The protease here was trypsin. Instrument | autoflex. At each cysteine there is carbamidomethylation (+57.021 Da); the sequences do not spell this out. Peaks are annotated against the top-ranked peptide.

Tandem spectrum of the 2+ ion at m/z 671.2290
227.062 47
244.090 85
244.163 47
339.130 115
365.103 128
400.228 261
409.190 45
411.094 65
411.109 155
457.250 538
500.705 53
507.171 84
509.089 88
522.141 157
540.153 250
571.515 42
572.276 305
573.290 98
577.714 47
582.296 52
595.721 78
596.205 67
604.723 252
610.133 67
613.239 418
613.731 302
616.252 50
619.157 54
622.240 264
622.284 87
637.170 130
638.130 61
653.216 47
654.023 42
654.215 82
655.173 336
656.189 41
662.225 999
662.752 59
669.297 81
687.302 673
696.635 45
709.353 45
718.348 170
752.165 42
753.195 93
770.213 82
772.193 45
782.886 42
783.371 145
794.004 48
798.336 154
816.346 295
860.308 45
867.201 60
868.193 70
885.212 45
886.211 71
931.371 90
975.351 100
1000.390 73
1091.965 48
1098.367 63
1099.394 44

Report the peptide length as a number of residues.
A total of 11 residues.

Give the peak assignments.
- b2, 244.090
- y3, 400.228
- b3, 411.094
- y4, 457.250
- y9-H3PO4++, 500.705
- b4-NH3, 509.089
- y5, 572.276
- precursor-H3PO4++, 622.240
- b5-NH3, 638.130
- precursor-H2O++, 662.225
- y6-H2O, 669.297
- y6, 687.302
- y7-H2O, 798.336
- y7, 816.346
- b7-H2O, 867.201
- b7-NH3, 868.193
- b7, 885.212
- y8, 931.371
- y9-H3PO4, 1000.390
- y9, 1098.367

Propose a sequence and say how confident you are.
1) QDS(ph)DEDDGPQR (99%)